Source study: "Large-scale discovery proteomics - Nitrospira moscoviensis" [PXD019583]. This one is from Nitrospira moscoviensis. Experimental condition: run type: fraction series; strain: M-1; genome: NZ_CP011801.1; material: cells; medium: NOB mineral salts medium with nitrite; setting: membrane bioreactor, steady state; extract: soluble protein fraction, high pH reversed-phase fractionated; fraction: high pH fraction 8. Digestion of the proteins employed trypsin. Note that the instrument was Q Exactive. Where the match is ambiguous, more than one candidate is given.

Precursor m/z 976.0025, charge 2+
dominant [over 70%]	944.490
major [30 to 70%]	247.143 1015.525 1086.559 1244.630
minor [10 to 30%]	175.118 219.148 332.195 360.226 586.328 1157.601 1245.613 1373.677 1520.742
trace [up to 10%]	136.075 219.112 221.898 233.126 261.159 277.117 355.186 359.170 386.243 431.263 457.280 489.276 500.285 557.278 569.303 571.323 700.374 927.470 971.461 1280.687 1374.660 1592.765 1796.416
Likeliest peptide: VFLAFESAAAPFNPSQVR - 99%
PTMs: none; Error: -4.9 ppm; Explained intensity: 81%; Cleavages seen: 13 of 17; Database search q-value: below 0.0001; Protein: UDP-N-acetylglucosamine--N-acetylmuramyl-(pentapeptide) pyrophosphoryl-undecaprenol N-acetylglucosamine transferase (murG, A0A0K2G7X5); Position in protein: 141-158; Organism: Nitrospira moscoviensis; Precursor neutral mass: 1949.990 Da; Residues the ladder does not order: V1-F2, P11-F12, S15-V17
Labelled peaks: 175.118 [y1]; 219.112 [internal AF]; 219.148 [a2]; 247.143 [b2]; 261.159 [internal FL]; 277.117 [internal FE]; 332.195 [internal FLA]; 359.170 [internal PFN]; 360.226 [b3]; 431.263 [b4]; 489.276 [y4]; 569.303 [y5-NH3]; 586.328 [y5]; 700.374 [y6]; 927.470 [y8-NH3]; 944.490 [y8]; 1015.525 [y9]; 1086.559 [y10]; 1157.601 [y11]; 1244.630 [y12]; 1373.677 [y13]; 1520.742 [y14]